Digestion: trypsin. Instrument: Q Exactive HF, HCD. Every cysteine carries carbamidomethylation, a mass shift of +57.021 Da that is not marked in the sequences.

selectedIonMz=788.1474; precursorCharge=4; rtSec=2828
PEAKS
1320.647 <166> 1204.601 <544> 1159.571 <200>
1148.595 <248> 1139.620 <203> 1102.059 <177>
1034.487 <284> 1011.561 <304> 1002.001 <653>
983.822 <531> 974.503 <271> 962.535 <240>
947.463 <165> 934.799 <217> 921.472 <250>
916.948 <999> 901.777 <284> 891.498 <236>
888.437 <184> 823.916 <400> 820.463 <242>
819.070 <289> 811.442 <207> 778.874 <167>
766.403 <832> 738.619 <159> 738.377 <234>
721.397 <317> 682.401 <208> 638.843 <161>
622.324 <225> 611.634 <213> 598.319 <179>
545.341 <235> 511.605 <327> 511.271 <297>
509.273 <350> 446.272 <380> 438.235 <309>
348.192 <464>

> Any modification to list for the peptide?
Nope.

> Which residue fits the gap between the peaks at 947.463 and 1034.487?
A residue mass of 87.032, that of serine (S), matches the observed gap of 87.024.

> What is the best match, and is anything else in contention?
SLFVFTHDSIGLGEDGPTHQSIEHVASLR
Probability: 99%

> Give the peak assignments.
* 348.192 = b3
* 446.272 = y4
* 511.271 = y14^3+
* 511.605 = y14^3+ iso1
* 545.341 = y5
* 611.634 = y17^3+
* 638.843 = y11^2+
* 682.401 = y6
* 766.403 = y14^2+
* 811.442 = y7
* 819.070 = y23^3+
* 823.916 = y15^2+
* 888.437 = y16^2+
* 901.777 = y25^3+
* 916.948 = y17^2+
* 934.799 = y26^3+
* 947.463 = b8
* 983.822 = y27^3+
* 1002.001 = y19^2+
* 1011.561 = y9
* 1034.487 = b9
* 1102.059 = y21^2+
* 1139.620 = y10
* 1159.571 = y22^2+
* 1204.601 = b11

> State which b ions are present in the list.
b3, b8, b9 and b11.

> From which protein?
Transketolase (tktA, Q0K6Z9), residues 467 to 495.